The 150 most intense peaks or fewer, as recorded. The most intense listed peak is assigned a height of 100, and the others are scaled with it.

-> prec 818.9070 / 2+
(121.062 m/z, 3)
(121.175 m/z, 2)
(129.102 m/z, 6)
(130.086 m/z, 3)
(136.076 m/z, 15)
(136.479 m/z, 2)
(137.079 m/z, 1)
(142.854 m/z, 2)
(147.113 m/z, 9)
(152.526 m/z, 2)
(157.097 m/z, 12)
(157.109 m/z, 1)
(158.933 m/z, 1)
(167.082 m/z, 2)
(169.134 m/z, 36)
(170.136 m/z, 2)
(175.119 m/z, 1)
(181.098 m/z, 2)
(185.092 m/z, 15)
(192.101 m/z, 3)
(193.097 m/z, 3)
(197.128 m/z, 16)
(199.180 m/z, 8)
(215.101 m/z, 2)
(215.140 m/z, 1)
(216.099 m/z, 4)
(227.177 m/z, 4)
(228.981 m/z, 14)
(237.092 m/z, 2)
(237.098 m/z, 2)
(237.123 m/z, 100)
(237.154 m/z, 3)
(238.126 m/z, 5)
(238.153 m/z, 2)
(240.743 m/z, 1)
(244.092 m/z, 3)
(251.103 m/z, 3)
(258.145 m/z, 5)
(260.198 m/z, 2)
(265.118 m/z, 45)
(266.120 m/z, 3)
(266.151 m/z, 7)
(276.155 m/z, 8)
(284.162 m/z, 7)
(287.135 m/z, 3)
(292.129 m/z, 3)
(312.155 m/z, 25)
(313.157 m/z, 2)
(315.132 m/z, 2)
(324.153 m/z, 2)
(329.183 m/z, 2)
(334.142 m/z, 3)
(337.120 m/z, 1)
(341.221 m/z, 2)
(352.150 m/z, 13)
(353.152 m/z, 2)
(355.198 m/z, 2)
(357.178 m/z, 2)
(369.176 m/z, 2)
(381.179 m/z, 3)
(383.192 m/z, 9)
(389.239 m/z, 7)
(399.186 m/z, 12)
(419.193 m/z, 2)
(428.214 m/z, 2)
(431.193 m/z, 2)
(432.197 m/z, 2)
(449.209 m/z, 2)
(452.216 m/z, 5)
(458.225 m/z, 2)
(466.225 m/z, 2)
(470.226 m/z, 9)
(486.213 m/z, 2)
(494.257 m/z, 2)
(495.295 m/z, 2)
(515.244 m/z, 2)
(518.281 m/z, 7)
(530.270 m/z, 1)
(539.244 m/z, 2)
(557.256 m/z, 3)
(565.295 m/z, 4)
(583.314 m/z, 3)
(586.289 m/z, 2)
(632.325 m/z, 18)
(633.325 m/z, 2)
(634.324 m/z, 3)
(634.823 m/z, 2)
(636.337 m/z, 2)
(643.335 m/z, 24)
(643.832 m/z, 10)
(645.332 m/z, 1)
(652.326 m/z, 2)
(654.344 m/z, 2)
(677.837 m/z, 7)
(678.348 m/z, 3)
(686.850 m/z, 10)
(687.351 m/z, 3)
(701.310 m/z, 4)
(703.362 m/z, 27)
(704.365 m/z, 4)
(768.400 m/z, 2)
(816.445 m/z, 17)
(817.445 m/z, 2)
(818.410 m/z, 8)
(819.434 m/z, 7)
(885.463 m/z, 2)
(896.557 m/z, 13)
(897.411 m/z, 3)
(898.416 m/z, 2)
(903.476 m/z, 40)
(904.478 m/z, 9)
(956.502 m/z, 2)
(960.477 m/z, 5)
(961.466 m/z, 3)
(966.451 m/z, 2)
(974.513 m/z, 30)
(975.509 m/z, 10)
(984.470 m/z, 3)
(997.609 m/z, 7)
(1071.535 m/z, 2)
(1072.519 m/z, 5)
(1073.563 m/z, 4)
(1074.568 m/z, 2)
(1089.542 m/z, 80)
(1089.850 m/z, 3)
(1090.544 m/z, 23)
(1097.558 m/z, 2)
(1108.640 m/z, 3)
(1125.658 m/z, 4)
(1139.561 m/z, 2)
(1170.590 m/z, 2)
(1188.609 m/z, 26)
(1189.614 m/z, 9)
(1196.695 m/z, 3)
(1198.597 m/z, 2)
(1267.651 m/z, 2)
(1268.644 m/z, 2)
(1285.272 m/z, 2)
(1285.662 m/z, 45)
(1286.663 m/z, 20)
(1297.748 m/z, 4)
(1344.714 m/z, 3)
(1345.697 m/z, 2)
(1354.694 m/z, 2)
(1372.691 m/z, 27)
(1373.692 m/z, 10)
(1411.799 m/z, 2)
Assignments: 147.113 y1 +K, 276.155 y2 +E, 389.239 y3 +L, 518.281 y4 +E, 632.325 y5 +N, 703.362 y6 +A, 816.445 y7 +L, 903.476 y8 +S, 974.513 y9 +A, 1089.542 y10 +D, 1188.609 y11 +V, 1285.662 y12 +P, 643.335 y12 2+, 1372.691 y13 +S, 686.850 y13 2+, 265.118 b2 +TY, 352.150 b3 +S, 129.102 y1-H2O, 130.086 y1-NH3, 258.145 y2-H2O, 885.463 y8-H2O, 956.502 y9-H2O, 1071.535 y10-H2O, 1072.519 y10-NH3, 1170.590 y11-H2O, 586.289 y11-NH3 2+, 1267.651 y12-H2O, 1268.644 y12-NH3, 634.324 y12-H2O 2+, 1354.694 y13-H2O, 334.142 b3-H2O, 431.193 b4-H2O, 237.123 a2, 324.153 a3, 157.097 internal SP-CO, 167.082 internal SP-H2O, 169.134 internal PV-CO, 185.092 internal SP, 197.128 internal PV, 215.101 internal VD, 216.099 internal NE-CO, 244.092 internal NE, 251.103 internal YS, 266.151 internal SPV-H2O, 284.162 internal SPV, 312.155 internal PVD, 315.132 internal ANE, 357.178 internal NEL, 383.192 internal PVDA, 399.186 internal SPVD, 428.214 internal LANE, 470.226 internal PVDAS, 136.076 imm. Y, 137.079 imm. Y M+1, 170.136 internal PV-CO M+1, 238.126 a2 M+1, 266.120 b2 M+1, 313.157 internal PVD M+1, 353.152 b3 M+1, 633.325 y5 M+1, 634.823 y12-H2O 2+ M+1, 643.832 y12 2+ M+1, 687.351 y13 2+ M+1, 704.365 y6 M+1, 817.445 y7 M+1, 904.478 y8 M+1, 975.509 y9 M+1, 1090.544 y10 M+1, 1189.614 y11 M+1, 1286.663 y12 M+1, 1373.692 y13 M+1
Call: TYSPVDASLANELEK
Reliability: 0.99
Error: +0.2 ppm; Intensity explained: 79%; Backbone bonds with an ion: 13 of 14; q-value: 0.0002

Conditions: Sample conditions: organism: Metallosphaera javensis and Candidatus Micrarchaeota ARM-1; material: whole cells; treatment: co-culture with symbiont ARM-1. enzyme=trypsin. Mass spectrometer: Orbitrap Exploris 480. Fragmentation method: HCD.